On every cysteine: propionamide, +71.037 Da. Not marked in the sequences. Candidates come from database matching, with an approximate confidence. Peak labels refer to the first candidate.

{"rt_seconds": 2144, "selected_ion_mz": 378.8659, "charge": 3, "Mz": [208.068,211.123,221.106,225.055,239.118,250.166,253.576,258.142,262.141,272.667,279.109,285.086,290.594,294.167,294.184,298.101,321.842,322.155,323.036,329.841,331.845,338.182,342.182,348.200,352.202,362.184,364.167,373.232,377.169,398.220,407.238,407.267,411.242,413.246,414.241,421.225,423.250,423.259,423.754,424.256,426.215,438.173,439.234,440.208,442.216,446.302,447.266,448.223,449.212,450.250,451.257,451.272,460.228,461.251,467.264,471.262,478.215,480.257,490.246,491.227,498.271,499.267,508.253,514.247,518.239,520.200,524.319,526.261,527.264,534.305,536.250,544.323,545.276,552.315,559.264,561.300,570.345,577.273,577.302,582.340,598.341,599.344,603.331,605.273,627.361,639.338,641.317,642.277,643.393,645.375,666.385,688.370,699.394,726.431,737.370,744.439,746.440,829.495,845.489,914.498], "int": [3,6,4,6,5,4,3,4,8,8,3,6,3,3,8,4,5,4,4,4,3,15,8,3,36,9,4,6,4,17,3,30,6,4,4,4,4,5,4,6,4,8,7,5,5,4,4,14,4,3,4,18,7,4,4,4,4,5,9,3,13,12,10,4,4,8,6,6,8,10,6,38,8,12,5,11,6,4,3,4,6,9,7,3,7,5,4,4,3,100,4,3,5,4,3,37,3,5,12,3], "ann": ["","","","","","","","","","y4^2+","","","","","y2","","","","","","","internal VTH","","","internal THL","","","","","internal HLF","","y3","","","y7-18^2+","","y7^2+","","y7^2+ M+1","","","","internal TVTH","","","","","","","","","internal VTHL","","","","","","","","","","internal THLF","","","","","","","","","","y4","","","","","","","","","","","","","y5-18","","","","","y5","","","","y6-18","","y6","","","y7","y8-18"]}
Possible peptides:
1) DSSTVTHLFK [0.99]
Modifications: none | Elemental formula: C50H79N13O17 | Precursor error: +3.7 ppm | Share of listed intensity explained: 46% | Bonds covered: 6 of 9 | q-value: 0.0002 | Observed mass: 1133.576 Da | Stretches of unproven order: D1-S3, F9-K10

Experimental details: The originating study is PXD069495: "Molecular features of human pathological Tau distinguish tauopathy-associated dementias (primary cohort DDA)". The sample was prepared from Homo sapiens. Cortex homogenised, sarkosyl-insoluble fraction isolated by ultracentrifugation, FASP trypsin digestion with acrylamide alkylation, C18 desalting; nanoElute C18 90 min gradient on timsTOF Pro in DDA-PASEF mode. Experimental condition: material: cerebral cortex; clinical group: Alzheimer disease; extract: sarkosyl-insoluble fraction. Enzymatic digestion was performed using trypsin. Spectra from timsTOF Pro.